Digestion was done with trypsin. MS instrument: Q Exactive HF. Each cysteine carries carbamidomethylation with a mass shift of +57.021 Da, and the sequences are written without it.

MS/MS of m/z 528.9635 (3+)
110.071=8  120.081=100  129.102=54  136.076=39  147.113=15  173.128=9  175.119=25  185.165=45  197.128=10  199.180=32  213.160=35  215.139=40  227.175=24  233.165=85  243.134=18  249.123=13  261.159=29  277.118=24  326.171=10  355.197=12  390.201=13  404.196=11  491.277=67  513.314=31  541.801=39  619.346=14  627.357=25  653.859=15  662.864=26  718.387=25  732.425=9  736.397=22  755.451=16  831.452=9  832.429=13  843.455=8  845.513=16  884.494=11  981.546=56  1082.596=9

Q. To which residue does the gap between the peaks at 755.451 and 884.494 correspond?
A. Spacing 129.043 -> glutamate (E), residue mass 129.043.

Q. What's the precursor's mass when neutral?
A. 1583.869 Da, obtained as 3 × (m/z − 1.00728).

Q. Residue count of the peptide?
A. Its length is 13 residues.

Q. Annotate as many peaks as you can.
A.
120.081 → F immonium
175.119 → y1
197.128 → int(IT-H2O)
215.139 → int(IT)
233.165 → a2
243.134 → int(EI)
249.123 → int(FE-CO)
261.159 → b2
277.118 → int(FE)
355.197 → int(PEK)
390.201 → b3
491.277 → y8 2+
513.314 → y4
541.801 → y9 2+
627.357 → y5
653.859 → y11-H2O 2+
662.864 → y11 2+
736.397 → y12 2+
755.451 → y6
884.494 → y7
981.546 → y8
1082.596 → y9

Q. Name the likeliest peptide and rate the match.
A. LFEITPEKNPQLR (confident)